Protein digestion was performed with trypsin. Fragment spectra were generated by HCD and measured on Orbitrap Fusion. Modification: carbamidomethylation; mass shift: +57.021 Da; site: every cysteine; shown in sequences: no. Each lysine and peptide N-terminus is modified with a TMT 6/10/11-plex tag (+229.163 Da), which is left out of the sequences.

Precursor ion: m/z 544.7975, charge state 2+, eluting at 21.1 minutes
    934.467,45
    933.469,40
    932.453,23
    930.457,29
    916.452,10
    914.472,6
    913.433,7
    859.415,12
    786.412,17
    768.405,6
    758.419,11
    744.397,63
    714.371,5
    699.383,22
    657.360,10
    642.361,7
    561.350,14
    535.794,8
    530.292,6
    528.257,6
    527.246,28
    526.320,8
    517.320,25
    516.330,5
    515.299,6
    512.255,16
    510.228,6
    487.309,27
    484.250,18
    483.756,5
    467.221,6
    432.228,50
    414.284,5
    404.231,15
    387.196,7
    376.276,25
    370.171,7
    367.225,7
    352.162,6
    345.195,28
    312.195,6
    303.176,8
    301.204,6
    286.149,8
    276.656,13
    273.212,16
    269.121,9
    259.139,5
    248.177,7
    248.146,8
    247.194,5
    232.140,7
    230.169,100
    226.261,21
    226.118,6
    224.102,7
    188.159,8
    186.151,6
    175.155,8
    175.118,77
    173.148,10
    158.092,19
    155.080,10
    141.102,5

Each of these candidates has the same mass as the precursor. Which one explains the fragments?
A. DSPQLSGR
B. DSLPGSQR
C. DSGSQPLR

Which one? B, DSLPGSQR. The counts of b and y ions that match are 7 for A, 10 for B and 6 for C.

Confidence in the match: strong
Fragment ions: 158.092 [y(1)-NH3], 175.118 [y(1)], 230.169 [whole tag], 286.149 [y(2)-NH3], 303.176 [y(2)], 345.195 [b(1)], 370.171 [internal PGSQ], 404.231 [a(2)], 432.228 [b(2)], 517.320 [a(3)], 535.794 [p-H2O²⁺], 642.361 [b(4)], 657.360 [y(6)], 699.383 [b(5)], 744.397 [y(7)], 758.419 [a(6)], 768.405 [b(6)-H2O], 786.412 [b(6)], 914.472 [b(7)]